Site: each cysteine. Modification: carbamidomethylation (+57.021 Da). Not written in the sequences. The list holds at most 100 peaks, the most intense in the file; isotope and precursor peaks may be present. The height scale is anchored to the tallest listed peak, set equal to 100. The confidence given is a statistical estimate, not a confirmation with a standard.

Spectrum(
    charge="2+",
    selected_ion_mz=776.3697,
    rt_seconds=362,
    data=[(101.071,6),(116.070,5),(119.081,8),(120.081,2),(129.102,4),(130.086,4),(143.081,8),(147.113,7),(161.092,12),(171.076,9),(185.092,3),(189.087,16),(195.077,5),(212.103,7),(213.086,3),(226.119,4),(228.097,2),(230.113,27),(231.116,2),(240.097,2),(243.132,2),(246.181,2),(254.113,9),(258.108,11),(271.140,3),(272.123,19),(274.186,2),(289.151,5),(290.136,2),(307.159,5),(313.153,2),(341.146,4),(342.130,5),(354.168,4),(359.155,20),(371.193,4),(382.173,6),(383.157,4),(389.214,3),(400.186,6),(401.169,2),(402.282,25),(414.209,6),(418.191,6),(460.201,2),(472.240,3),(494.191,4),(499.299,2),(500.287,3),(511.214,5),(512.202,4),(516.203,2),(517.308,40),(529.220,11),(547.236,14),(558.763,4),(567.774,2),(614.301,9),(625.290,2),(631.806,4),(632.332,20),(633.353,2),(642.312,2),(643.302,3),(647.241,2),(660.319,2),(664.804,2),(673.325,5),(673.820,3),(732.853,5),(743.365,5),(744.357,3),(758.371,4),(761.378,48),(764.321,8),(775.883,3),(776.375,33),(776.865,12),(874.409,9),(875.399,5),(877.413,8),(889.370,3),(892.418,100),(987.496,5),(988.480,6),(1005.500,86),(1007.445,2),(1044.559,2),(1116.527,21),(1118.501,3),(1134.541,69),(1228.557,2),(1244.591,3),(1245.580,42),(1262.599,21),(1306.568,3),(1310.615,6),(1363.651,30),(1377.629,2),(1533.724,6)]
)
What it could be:
1. STTQELMEDDRVK (99%)
Modified residues: none
Elemental formula: C62H106N18O26S
Calculated monoisotopic mass: 1550.7246 Da
Precursor error: +0.1 ppm
Intensity explained: 77%
Neutral mass: 1550.725 Da
Fragment assignments:
- y1, 147.113
- y2, 246.181
- y3, 402.282
- y4, 517.308
- y5, 632.332
- y6, 761.378
- y7, 892.418
- y8, 1005.500
- y9, 1134.541
- y9^2, 567.774
- y10, 1262.599
- y10^2, 631.806
- y11, 1363.651
- y12^2, 732.853
- b2, 189.087
- b3, 290.136
- b4, 418.191
- b5, 547.236
- b6, 660.319
- y1-H2O, 129.102
- y1-NH3, 130.086
- y4-H2O, 499.299
- y4-NH3, 500.287
- y6-H2O, 743.365
- y6-NH3, 744.357
- y7-H2O, 874.409
- y7-NH3, 875.399
- y8-H2O, 987.496
- y8-NH3, 988.480
- y9-H2O, 1116.527
- y10-H2O, 1244.591
- y10-NH3, 1245.580
- y11-H2O^2, 673.325
- b2-H2O, 171.076
- b3-H2O, 272.123
- b4-H2O, 400.186
- b4-NH3, 401.169
- b5-H2O, 529.220
- b6-H2O, 642.312
- a2, 161.092
- int(TQ-H2O), 212.103
- int(TQ), 230.113
- int(QE-H2O), 240.097
- int(EL), 243.132
- int(QE), 258.108
- int(TQE-H2O), 341.146
- int(TQE), 359.155
- int(QEL), 371.193
- int(TTQE), 460.201
- int(TQEL), 472.240
- int(EDDR), 516.203
- imm Q, 101.071
- int(TQ) 13C, 231.116

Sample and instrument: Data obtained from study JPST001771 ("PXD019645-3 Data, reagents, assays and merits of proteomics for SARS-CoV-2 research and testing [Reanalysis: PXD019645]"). Experimental condition: material: cells. Proteins were cut into peptides with trypsin. The instrument was Orbitrap Fusion Lumos.